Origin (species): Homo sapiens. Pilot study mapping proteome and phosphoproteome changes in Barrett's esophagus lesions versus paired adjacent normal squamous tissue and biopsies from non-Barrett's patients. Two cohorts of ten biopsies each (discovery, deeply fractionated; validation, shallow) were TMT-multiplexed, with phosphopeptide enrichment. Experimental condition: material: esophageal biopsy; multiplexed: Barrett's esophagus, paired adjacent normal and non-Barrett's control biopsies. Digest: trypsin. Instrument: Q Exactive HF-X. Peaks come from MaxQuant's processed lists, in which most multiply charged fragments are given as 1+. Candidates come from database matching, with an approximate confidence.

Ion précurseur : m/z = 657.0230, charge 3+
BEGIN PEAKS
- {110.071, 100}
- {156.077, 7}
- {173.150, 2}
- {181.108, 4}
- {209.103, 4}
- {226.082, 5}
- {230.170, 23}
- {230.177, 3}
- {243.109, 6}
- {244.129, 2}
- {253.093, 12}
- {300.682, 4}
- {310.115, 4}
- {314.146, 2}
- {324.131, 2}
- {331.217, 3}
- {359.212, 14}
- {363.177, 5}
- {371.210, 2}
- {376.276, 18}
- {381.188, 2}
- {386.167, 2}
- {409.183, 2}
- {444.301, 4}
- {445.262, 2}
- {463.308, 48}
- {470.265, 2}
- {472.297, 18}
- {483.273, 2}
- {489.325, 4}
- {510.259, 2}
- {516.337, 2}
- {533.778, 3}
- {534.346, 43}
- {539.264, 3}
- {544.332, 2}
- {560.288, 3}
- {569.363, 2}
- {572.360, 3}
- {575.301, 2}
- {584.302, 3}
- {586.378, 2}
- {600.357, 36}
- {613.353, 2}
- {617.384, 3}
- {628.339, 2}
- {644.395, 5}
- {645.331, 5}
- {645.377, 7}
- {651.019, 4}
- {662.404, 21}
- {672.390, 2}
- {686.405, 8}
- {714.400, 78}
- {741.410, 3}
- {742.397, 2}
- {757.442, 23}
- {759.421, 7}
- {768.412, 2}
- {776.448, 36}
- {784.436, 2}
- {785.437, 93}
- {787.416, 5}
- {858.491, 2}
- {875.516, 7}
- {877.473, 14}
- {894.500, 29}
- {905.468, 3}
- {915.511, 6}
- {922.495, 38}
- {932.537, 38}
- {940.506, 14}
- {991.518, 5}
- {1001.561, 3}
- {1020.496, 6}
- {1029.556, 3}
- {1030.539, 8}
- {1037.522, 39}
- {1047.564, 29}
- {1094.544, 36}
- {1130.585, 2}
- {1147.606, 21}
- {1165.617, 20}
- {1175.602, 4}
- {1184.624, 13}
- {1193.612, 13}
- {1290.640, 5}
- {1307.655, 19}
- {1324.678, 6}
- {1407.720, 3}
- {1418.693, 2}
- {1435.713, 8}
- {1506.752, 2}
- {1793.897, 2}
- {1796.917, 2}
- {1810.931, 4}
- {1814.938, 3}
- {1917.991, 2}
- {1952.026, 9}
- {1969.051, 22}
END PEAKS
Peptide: [+229.1629]-ELQNAHN[+0.9840]GVNQASK[+229.1629] - confident
Modified residues: a TMT 6/10/11-plex tag on the N-terminus, deamidation on N7 and a TMT 6/10/11-plex tag on K14
Monoisotopic mass: 1968.0430 Da
Precursor mass error: +2.1 ppm
Matched intensity: 86%
Bond coverage: 13 of 13
Protein match: Suprabasin (SBSN, Q6UWP8)
Taxon: Homo sapiens
Precursor neutral mass: 1968.047 Da
Annotation: 376.276 y1, 463.308 y2, 534.346 y3, 662.404 y4, 776.448 y5, 875.516 y6, 932.537 y7, 1047.564 y8, 1184.624 y9, 628.339 y10^2, 359.212 b1, 472.297 b2, 600.357 b3, 714.400 b4, 785.437 b5, 922.495 b6, 1037.522 b7, 1094.544 b8, 1193.612 b9, 1307.655 b10, 1435.713 b11, 1506.752 b12, 516.337 y3-H2O, 644.395 y4-H2O, 645.377 y4-NH3, 759.421 y5-NH3, 858.491 y6-NH3, 915.511 y7-NH3, 1029.556 y8-H2O, 1030.539 y8-NH3, 584.302 y9-NH3^2, 768.412 b5-NH3, 905.468 b6-NH3, 1020.496 b7-NH3, 510.259 b7-H2O^2, 539.264 b8-NH3^2, 1175.602 b9-H2O, 1290.640 b10-NH3, 645.331 b10-H2O^2, 1418.693 b11-NH3, 331.217 a1, 444.301 a2, 572.360 a3, 686.405 a4, 757.442 a5, 894.500 a6, 1165.617 a9, 1407.720 a11, 651.019 precursor-H2O^3, 1969.051 precursor, 181.108 internal AH-CO, 209.103 internal AH, 243.109 internal QN, 253.093 internal HN[+0.9840], 310.115 internal HN[+0.9840]G, 314.146 internal QNA, 324.131 internal AHN[+0.9840], 386.167 internal N[+0.9840]GVN, 409.183 internal HN[+0.9840]GV, 110.071 immonium H, 230.170 tag ion